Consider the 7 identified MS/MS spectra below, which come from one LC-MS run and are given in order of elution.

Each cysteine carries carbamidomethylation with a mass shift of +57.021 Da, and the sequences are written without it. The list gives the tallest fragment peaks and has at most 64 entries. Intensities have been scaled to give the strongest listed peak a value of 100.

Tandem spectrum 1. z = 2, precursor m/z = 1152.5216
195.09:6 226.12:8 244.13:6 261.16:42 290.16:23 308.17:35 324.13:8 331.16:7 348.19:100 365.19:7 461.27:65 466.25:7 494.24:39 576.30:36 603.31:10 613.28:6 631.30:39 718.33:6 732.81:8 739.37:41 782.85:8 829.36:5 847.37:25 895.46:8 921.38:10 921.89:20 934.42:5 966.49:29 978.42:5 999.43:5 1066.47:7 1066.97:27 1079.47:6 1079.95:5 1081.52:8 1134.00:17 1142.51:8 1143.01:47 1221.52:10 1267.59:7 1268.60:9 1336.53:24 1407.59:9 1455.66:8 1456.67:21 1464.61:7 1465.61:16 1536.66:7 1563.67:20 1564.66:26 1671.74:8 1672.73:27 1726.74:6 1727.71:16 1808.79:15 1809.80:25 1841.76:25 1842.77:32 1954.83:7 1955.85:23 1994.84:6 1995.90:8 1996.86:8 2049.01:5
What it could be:
- GIHGEHSESTGEDAGVYDISNK with an M+2 precursor 99%
Formula: C95H144N28O39; Monoisotopic mass: 2301.0145 Da
What each peak is:
261.16 → y2
348.19 → y3
461.27 → y4
576.30 → y5
739.37 → y6
895.46 → y8
966.49 → y9
1081.52 → y10
1267.59 → y12
1455.66 → y14
1671.74 → y16
1808.79 → y17
1994.84 → y19
1066.47 → y20++
308.17 → b3
365.19 → b4
494.24 → b5
631.30 → b6
718.33 → b7
847.37 → b8
1221.52 → b12
1336.53 → b13
1407.59 → b14
1464.61 → b15
732.81 → b15++
1563.67 → b16
1726.74 → b17
1841.76 → b18
921.38 → b18++
1954.83 → b19
244.13 → y2-NH3
331.16 → y3-NH3
290.16 → b3-H2O
613.28 → b6-H2O
829.36 → b8-H2O
466.25 → a5
1142.51 → precursor-H2O++
1143.01 → precursor-NH3++
195.09 → int HG
324.13 → int HGE
921.89 → b18++ M+1
1066.97 → y20++ M+1
1268.60 → y12 M+1
1456.67 → y14 M+1
1465.61 → b15 M+1
1564.66 → b16 M+1
1672.73 → y16 M+1
1809.80 → y17 M+1
1842.77 → b18 M+1
1955.85 → b19 M+1

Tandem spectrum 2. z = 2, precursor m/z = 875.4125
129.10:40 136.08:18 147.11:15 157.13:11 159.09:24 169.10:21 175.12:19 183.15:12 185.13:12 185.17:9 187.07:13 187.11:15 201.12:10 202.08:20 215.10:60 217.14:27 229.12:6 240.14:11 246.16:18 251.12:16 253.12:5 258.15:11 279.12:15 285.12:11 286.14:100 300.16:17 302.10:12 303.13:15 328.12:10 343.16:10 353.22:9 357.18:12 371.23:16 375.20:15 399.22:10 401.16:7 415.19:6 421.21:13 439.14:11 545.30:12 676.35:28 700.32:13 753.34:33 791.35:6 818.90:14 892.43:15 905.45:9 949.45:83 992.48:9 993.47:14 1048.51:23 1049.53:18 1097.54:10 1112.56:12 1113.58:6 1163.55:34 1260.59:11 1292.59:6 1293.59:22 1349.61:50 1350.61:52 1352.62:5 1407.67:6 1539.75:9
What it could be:
- VDALGEDVGTDMGIEAR with an M+2 precursor 90%
Formula: C71H118N20O29S; Monoisotopic mass: 1746.8094 Da
What each peak is:
175.12 → y1
246.16 → y2
375.20 → y3
545.30 → y5
676.35 → y6
892.43 → y8
949.45 → y9
1048.51 → y10
1163.55 → y11
1292.59 → y12
1349.61 → y13
215.10 → b2
286.14 → b3
399.22 → b4
700.32 → b7
187.11 → a2
258.15 → a3
371.23 → a4
157.13 → int AL-CO
185.13 → int AL
187.07 → int DA
300.16 → int DAL
302.10 → int GED
357.18 → int DALG
415.19 → int LGED
1293.59 → y12 M+1
1350.61 → y13 M+1

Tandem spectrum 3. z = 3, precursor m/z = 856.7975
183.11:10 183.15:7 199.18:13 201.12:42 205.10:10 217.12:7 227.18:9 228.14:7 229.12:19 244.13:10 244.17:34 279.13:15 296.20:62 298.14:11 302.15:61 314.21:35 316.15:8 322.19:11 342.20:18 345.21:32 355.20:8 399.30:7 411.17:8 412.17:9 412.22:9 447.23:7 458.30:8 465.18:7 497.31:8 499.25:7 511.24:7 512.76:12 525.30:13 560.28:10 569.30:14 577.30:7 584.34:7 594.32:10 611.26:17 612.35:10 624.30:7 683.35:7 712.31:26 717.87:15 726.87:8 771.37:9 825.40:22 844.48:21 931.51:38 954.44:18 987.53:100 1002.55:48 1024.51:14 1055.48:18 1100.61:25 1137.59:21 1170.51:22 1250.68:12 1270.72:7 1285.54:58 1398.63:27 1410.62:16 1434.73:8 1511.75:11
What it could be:
- IDLPIRDQDALDSLASGDTIITPK with an M+1 precursor 99%
Formula: C111H187N29O40; Monoisotopic mass: 2566.3490 Da
What each peak is:
244.17 → y2
345.21 → y3
458.30 → y4
844.48 → y8
931.51 → y9
1002.55 → y10
229.12 → b2
342.20 → b3
1137.59 → b10
569.30 → b10++
1250.68 → b11
683.35 → b12++
726.87 → b13++
1434.73 → b13-H2O
717.87 → b13-H2O++
201.12 → a2
314.21 → a3
298.14 → int LDS-H2O
316.15 → int LDS

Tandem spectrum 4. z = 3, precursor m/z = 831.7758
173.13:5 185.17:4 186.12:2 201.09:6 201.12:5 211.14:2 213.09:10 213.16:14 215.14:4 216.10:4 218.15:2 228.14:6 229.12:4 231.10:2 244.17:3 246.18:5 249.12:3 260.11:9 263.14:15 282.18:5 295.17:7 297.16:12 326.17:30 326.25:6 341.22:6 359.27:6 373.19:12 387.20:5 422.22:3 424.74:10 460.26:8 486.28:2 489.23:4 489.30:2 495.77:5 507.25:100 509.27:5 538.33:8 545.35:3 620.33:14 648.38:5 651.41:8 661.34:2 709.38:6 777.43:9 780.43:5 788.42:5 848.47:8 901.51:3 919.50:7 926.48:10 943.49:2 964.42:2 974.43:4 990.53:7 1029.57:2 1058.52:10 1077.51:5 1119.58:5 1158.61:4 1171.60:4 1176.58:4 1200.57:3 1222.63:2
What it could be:
- HGQVLLEAAAESQEQLNEWLVK with an M+1 precursor 98%
Formula: C110H174N30O36; Monoisotopic mass: 2491.2707 Da
What each peak is:
246.18 → y2
359.27 → y3
545.35 → y4
788.42 → y6
901.51 → y7
1029.57 → y8
1158.61 → y9
422.22 → b4
648.38 → b6
777.43 → b7
848.47 → b8
424.74 → b8++
919.50 → b9
460.26 → b9++
990.53 → b10
495.77 → b10++
1119.58 → b11
1058.52 → b19-H2O++
326.25 → int VLL
341.22 → int QVL

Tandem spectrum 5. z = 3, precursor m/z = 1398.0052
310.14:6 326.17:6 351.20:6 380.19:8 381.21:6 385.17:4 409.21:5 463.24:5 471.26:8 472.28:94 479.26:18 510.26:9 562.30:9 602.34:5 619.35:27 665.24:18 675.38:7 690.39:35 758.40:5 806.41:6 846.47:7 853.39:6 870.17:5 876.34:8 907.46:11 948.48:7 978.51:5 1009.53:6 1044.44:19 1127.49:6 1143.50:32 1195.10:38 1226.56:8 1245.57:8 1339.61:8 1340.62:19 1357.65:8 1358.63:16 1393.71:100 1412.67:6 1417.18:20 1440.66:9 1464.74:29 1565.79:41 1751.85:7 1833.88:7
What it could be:
- AYDADEPNPAVTIPDMTPPDVTQSVTAPDATYGVAFPDLK with an M+2 precursor 90%
Formula: C186H281N43O65S; Monoisotopic mass: 4188.9725 Da
What each peak is:
472.28 → y4
619.35 → y5
690.39 → y6
846.47 → y8
1009.53 → y9
1393.71 → y13
1464.74 → y14
1565.79 → y15
1195.10 → y23++
1417.18 → y27++
665.24 → b6
876.34 → b8
1044.44 → b10
1143.50 → b11
1357.65 → b13
1339.61 → b13-H2O
1340.62 → b13-NH3
310.14 → int PPD
326.17 → int IPD
380.19 → int PNPA
385.17 → int TAPD
409.21 → int PPDV
479.26 → int PNPAV
510.26 → int PPDVT

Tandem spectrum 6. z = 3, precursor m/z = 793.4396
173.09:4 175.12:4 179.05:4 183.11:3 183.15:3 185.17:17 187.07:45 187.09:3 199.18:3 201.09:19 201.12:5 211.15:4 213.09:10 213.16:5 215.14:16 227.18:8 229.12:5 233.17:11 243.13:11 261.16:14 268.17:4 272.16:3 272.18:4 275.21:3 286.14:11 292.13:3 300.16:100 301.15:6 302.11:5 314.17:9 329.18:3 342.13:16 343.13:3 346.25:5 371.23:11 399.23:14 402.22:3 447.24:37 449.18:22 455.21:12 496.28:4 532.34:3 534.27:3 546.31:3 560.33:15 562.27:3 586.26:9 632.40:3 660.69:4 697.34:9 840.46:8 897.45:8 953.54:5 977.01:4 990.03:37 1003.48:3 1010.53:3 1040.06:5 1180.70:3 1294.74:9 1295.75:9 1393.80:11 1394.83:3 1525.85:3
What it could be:
- GELVPDELMVDLILHELDAKK with an M+1 precursor 90%
Formula: C106H177N25O34S; Monoisotopic mass: 2376.2610 Da
What each peak is:
275.21 → y2
346.25 → y3
840.46 → y7
953.54 → y8
1294.74 → y11
1393.80 → y12
990.03 → y17++
187.07 → b2
300.16 → b3
399.23 → b4
496.28 → b5
272.16 → a3
371.23 → a4
342.13 → int PDE
455.21 → int PDEL
586.26 → int PDELM

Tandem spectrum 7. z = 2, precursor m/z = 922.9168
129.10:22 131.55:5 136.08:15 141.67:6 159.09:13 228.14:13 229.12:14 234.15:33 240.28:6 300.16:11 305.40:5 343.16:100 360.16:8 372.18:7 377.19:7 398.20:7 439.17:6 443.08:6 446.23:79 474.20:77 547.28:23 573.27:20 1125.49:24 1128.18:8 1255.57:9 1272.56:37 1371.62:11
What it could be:
- (+43.01)-ALDMVFGMDQFTPDSK 90%
Formula: C80H121N19O27S2; Monoisotopic mass: 1843.8121 Da; Precursor error: +3.8 ppm
What each peak is:
234.15 → y2
446.23 → y4
547.28 → y5
1125.49 → y10
1272.56 → y11
1371.62 → y12
228.14 → b2
343.16 → b3
474.20 → b4
573.27 → b5
129.10 → y1-H2O
229.12 → int LD
360.16 → int LDM

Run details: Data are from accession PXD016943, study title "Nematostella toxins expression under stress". Sample origin: Nematostella vectensis. The sample: material: whole polyps (3 females pooled); strain: North Carolina population; treatment: control (20 °C, normal conditions). Proteolysis: trypsin. Fragmentation was carried out by HCD, with Q Exactive as the instrument.